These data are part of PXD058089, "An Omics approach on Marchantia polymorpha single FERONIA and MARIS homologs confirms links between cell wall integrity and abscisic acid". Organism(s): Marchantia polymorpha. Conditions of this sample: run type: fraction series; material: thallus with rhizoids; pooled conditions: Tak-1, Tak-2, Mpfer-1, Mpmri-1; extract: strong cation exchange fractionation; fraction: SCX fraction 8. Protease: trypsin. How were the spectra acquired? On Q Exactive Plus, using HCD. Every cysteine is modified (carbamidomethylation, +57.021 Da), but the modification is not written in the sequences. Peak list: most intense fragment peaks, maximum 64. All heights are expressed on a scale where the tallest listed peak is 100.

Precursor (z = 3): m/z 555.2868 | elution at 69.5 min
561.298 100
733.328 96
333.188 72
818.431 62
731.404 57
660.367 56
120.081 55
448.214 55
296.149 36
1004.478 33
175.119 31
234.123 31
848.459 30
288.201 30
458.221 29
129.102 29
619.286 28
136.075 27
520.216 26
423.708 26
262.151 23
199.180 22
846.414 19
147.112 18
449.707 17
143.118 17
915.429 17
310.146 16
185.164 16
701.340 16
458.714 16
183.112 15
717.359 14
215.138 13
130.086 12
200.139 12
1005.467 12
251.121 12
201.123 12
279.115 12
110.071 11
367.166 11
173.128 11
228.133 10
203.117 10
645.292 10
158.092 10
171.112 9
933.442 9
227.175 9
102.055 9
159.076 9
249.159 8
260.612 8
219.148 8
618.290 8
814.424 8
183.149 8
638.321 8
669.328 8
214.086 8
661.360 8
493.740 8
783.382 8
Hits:
1. RTM[Oxidation]DVNLSAVIDGTR (confident, 99%)
Monoisotopic mass: 1662.8359 Da | Precursor mass error: +1.6 ppm | Matched intensity: 62% | Cleavages seen: 10 of 14 | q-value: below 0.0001 | Measured neutral mass: 1662.839 Da | Residues whose order the peaks leave open: R1-D4, G13-T14
Peak assignments:
561.298 100 "y5"
733.328 96 "b6"
333.188 72 "y3"
818.431 62 "y8"
731.404 57 "y7"
660.367 56 "y6"
120.081 55 "unassigned"
448.214 55 "y4"
296.149 36 "unassigned"
1004.478 33 "b9"
175.119 31 "y1"
234.123 31 "unassigned"
848.459 30 "unassigned"
288.201 30 "unassigned"
458.221 29 "b8-H2O^2"
129.102 29 "unassigned"
619.286 28 "b5"
136.075 27 "unassigned"
520.216 26 "b4"
423.708 26 "b7^2"
262.151 23 "unassigned"
199.180 22 "unassigned"
846.414 19 "b7"
147.112 18 "unassigned"
449.707 17 "unassigned"
143.118 17 "int. AV-CO"
915.429 17 "b8-H2O"
310.146 16 "b5^2"
185.164 16 "unassigned"
701.340 16 "unassigned"
458.714 16 "b8-NH3^2"
183.112 15 "int. LS-H2O"
717.359 14 "unassigned"
215.138 13 "unassigned"
130.086 12 "unassigned"
200.139 12 "int. NL-CO"
1005.467 12 "unassigned"
251.121 12 "unassigned"
201.123 12 "int. LS"
279.115 12 "unassigned"
110.071 11 "unassigned"
367.166 11 "b6^2"
173.128 11 "int. LS-CO"
228.133 10 "int. NL"
203.117 10 "unassigned"
645.292 10 "unassigned"
158.092 10 "y1-NH3"
171.112 9 "int. AV"
933.442 9 "b8"
227.175 9 "unassigned"
102.055 9 "unassigned"
159.076 9 "int. SA"
249.159 8 "unassigned"
260.612 8 "b4^2"
219.148 8 "unassigned"
618.290 8 "unassigned"
814.424 8 "unassigned"
183.149 8 "unassigned"
638.321 8 "unassigned"
669.328 8 "b6-CH4SO"
214.086 8 "unassigned"
661.360 8 "unassigned"
493.740 8 "b9-H2O^2"
783.382 8 "unassigned"